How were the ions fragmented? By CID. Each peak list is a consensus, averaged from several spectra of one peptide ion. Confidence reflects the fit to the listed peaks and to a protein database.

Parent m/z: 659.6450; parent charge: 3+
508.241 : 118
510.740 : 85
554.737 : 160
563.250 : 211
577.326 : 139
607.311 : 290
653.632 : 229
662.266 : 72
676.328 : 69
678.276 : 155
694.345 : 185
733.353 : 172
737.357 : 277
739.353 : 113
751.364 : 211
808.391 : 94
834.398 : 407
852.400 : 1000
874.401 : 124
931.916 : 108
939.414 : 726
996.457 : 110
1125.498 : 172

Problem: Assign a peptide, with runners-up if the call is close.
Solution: ALHDAVSGTWSDC(cam)SLVMK (prob. 0.99)

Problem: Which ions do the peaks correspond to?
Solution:
* 508.241 = b5
* 510.740 = b10-18^2
* 554.737 = y9-17^2
* 563.250 = b11^2
* 577.326 = y5
* 607.311 = b6
* 653.632 = precursor-18^3
* 676.328 = b7-18
* 694.345 = b7
* 733.353 = b8-18
* 737.357 = y6
* 751.364 = b8
* 834.398 = b9-18
* 852.400 = b9
* 939.414 = y8
* 1125.498 = b11

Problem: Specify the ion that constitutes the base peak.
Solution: Peak at m/z 852.400, assigned b9: the first 9 residues (ALHDAVSGT), charge 1+.